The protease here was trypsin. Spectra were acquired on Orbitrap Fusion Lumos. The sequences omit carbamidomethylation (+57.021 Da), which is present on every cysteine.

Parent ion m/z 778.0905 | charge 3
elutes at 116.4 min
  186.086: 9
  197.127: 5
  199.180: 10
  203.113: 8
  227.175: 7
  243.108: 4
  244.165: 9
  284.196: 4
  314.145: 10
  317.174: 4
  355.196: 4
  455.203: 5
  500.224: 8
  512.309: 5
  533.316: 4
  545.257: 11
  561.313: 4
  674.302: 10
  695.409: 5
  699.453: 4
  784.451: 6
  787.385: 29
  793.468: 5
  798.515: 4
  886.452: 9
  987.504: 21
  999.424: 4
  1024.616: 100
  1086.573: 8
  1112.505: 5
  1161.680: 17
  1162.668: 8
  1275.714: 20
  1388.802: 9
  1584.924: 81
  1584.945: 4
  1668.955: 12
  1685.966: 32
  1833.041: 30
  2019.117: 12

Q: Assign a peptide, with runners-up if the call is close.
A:
1) AGGQWFTPVINHPEVAILGIGR | almost certain, 99%

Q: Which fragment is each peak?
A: b3 = 186.086, int PV = 197.127, int IL-CO = 199.180, int IL = 227.175, int GGQ = 243.108, int VAI = 284.196, b4 = 314.145, b5 = 500.224, int PVINH = 561.313, y7 = 699.453, y15-NH3^2 = 784.451, y8 = 798.515, y10 = 1024.616, y11 = 1161.680, y12 = 1275.714, y13 = 1388.802, y15 = 1584.924, y16-NH3 = 1668.955, y16 = 1685.966, y17 = 1833.041, y18 = 2019.117